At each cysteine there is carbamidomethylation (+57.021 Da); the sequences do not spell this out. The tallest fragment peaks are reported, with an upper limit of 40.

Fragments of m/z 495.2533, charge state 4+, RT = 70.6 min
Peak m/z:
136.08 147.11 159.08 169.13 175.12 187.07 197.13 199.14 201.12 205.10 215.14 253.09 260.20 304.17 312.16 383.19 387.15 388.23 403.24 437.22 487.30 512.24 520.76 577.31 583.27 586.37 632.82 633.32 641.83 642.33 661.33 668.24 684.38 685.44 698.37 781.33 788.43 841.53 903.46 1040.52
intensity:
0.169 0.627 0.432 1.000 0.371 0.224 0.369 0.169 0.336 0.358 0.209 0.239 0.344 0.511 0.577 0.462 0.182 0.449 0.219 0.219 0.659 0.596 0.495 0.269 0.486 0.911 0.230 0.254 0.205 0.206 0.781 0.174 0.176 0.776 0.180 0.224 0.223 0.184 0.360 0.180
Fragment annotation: 136.08 is imm. Y; 147.11 is y1; 159.08 is internal-DA-CO; 169.13 is a2; 187.07 is internal-DA; 197.13 is b2; 253.09 is internal-HD; 260.20 is y2; 312.16 is b3; 383.19 is b4; 387.15 is internal-DAEA; 512.24 is b5; 520.76 is y8(2+); 577.31 is y9(2+); 583.27 is b6; 632.82 is y10-H2O(2+); 633.32 is y10-H2O(2+) M+1; 641.83 is y10(2+); 642.33 is y10(2+) M+1; 698.37 is y11(2+); 788.43 is y6; 903.46 is y7; 1040.52 is y8
Possible identities: {"PVDAEALELHDYHDIIK": "99%"}
PTMs: none
Elemental formula: C89H136N22O29
Calculated monoisotopic mass: 1976.9844 Da
Explained intensity: 55%
Backbone bonds with an ion: 12 of 16
Protein: Bromodomain-containing protein 3 (BRD3, Q15059)
Species: Homo sapiens
Neutral mass: 1976.984 Da

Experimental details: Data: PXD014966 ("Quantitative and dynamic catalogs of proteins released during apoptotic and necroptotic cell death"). The sample analysed here came from Homo sapiens. enzyme=trypsin. Ions fragmented via HCD.